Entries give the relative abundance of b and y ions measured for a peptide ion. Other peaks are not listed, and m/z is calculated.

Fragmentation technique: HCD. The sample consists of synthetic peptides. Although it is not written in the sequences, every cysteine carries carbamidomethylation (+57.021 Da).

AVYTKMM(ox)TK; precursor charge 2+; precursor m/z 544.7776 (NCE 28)
147.113, 7 = y1
171.113, 28 = b2
248.160, 4 = y2
327.669, 3 = y5 2+
334.176, 7 = b3
378.193, 7 = y6 2+
395.196, 4 = y3
435.224, 4 = b4
459.725, 100 = y7 2+
509.259, 18 = y8 2+
526.236, 18 = y4
654.331, 19 = y5
694.359, 3 = b6
755.379, 40 = y6
918.442, 75 = y7

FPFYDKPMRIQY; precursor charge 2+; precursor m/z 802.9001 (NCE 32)
182.081, 4 = y1
245.128, 54 = b2
310.140, 2 = y2
392.197, 16 = b3
423.224, 2 = y3
468.260, 4 = y7 2+
525.774, 3 = y8 2+
555.260, 6 = b4
579.325, 5 = y4
591.792, 3 = b9 2+
607.305, 7 = y9 2+
648.334, 3 = b10 2+
670.287, 11 = b5
680.840, 11 = y10 2+
710.365, 5 = y5
712.363, 7 = b11 2+
729.366, 44 = y11 2+
798.382, 5 = b6
807.418, 100 = y6
935.513, 66 = y7
1050.540, 41 = y8
1213.603, 42 = y9
1360.672, 38 = y10
1457.725, 3 = y11

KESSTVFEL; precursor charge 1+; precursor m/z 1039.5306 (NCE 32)
258.145, 21 = b2
345.177, 20 = b3
408.213, 7 = y3
432.209, 10 = b4
533.257, 25 = b5
632.325, 100 = b6
779.393, 50 = b7
908.436, 57 = b8

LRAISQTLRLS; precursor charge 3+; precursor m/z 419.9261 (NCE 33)
106.050, 13 = y1
171.118, 4 = b3 2+
219.134, 6 = y2
270.192, 27 = b2
271.176, 15 = b5 2+
341.230, 51 = b3
375.235, 36 = y3
454.314, 81 = b4
488.319, 74 = y4
520.322, 9 = b9 2+
541.346, 36 = b5
589.367, 100 = y5
669.404, 20 = b6
717.425, 10 = y6

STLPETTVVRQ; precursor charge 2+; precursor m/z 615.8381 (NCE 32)
147.076, 3 = y1
189.087, 8 = b2
303.178, 6 = y2
402.246, 6 = y3
465.256, 58 = y8 2+
501.314, 6 = y4
521.798, 8 = y9 2+
528.266, 2 = b5
602.362, 12 = y5
703.410, 35 = y6
832.452, 19 = y7
929.505, 100 = y8
1042.589, 4 = y9

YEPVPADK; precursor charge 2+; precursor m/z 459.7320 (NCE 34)
147.113, 2 = y1
215.618, 1 = y4 2+
262.140, 14 = y2
293.113, 12 = b2
313.679, 6 = y6 2+
333.177, 5 = y3
430.230, 100 = y4
529.298, 4 = y5
626.351, 16 = y6